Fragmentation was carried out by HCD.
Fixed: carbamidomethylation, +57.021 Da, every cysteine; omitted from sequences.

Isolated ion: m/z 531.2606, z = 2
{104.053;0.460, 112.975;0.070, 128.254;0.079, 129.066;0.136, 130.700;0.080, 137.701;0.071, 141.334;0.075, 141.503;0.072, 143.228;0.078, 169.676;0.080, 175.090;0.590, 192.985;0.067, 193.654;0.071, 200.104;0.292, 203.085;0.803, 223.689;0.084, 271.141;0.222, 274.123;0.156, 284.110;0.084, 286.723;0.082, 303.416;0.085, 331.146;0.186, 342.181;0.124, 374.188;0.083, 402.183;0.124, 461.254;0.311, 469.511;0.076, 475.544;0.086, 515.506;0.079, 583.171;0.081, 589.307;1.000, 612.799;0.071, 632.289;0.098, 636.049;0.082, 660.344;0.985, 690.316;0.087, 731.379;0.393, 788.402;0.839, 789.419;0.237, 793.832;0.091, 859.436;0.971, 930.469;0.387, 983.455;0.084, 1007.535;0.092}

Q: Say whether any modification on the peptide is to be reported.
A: No reportable modification.

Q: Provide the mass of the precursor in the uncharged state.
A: The value is 1060.507 Da, the product of (m/z − 1.00728) and 2.

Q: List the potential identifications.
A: MAAGAAGASGAAR (0.99)

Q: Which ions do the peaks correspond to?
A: 104.053 is Imm-M, 129.066 is internal-AG, 175.090 is a2, 200.104 is internal-AAG, 203.085 is b2, 271.141 is internal-AAGA, 274.123 is b3, 331.146 is b4, 374.188 is a5, 402.183 is b5, 461.254 is y5, 589.307 is y7, 660.344 is y8, 731.379 is y9, 788.402 is y10, 859.436 is y11, 930.469 is y12

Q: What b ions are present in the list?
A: b2, b3, b4 and b5.

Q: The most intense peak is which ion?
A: That peak, m/z 589.307, is y7: the last 7 residues (GASGAAR), charge 1+.

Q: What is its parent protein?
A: Desmoglein-4 (DSG4, Q86SJ6), residues 745 to 757.